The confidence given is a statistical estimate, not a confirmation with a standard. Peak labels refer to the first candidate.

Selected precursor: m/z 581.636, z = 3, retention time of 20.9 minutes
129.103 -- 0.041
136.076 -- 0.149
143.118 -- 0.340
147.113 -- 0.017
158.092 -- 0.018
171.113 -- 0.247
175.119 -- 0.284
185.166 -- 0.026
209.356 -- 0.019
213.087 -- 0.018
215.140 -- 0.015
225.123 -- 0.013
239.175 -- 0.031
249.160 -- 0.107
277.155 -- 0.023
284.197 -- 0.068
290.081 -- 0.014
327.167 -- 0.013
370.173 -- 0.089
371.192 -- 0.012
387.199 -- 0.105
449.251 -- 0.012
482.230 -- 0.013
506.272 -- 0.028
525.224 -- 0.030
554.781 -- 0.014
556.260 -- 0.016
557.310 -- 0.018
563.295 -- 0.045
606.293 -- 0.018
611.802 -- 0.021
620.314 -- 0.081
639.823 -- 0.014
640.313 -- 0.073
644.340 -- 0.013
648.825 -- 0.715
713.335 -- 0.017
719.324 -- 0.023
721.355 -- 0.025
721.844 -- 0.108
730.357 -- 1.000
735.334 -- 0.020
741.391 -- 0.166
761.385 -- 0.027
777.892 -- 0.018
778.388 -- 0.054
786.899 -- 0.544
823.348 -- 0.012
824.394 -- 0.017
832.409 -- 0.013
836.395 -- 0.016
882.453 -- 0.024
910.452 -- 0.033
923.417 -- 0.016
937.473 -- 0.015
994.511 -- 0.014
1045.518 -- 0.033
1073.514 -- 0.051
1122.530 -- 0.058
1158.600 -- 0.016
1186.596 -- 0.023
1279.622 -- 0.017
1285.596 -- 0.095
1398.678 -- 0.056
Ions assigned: 136.076 (imm(Y)) | 158.092 (y1-NH3) | 175.119 (y1) | 370.173 (y3-NH3) | 371.192 (y7(2+)) | 387.199 (y3) | 449.251 (y8(2+)) | 506.272 (y9(2+)) | 554.781 (y10-NH3(2+)) | 557.310 (y5) | 563.295 (y10(2+)) | 611.802 (y11-NH3(2+)) | 620.314 (y11(2+)) | 644.340 (y6) | 741.391 (y7) | 994.511 (y9-NH3) | 1158.600 (a10) | 1186.596 (b10)
Proposed sequence: IIYNNNNRPSGIPDR, confident
Theoretical neutral mass: 1741.8860 Da
Backbone bonds with an ion: 9 of 14
Neutral mass: 1741.886 Da
Specificity: one end was not made by the enzyme

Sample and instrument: This sample is of Ursus arctos arctos origin. Sample conditions: material: blood plasma (EDTA); extract: 50K MWCO filter permeate. Digestion of the proteins employed trypsin. The measurements used Q Exactive HF as the mass spectrometer and HCD for fragmentation.